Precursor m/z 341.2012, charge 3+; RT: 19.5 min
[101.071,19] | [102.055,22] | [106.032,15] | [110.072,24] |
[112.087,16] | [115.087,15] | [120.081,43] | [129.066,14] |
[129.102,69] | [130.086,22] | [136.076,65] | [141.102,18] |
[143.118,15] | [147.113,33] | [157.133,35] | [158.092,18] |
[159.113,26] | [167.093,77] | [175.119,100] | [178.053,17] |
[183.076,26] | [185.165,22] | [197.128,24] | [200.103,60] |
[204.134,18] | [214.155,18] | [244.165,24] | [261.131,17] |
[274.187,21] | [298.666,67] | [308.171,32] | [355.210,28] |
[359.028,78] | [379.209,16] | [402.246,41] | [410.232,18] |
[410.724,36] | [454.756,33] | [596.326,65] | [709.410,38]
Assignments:
imm(Q): 101.071
imm(H): 110.072
imm(R-NH3): 112.087
a2: 157.133
y1-NH3: 158.092
y1: 175.119
y2: 274.187
y4^2: 298.666
y5^2: 355.210
y3: 402.246
y6-NH3^2: 410.724
y7^2: 454.756
y4: 596.326
y5: 709.410
Plausible peptides:
1) LAQIH[Carbamidomethyl]QVR [very likely, 90%]
Modified residues: carbamidomethylation on H5
Calculated mass: 1020.5829 Da
Bonds covered: 6 of 7
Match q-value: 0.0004
Source protein: Uncharacterized protein (BOX15_Mlig014543g2, A0A267E4I6)
Precursor neutral mass: 1020.582 Da
Order not shown by the fragments: A2-Q3

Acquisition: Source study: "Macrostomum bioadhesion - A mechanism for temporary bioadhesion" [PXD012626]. Sample: Macrostomum lignano. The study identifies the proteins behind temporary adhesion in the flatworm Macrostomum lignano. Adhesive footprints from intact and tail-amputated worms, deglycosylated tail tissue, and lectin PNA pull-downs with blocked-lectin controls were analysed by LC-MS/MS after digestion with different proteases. The sample: strain: DV1; material: adhesive footprints. Protease: trypsin. Fragment spectra were generated by HCD and measured on Q Exactive.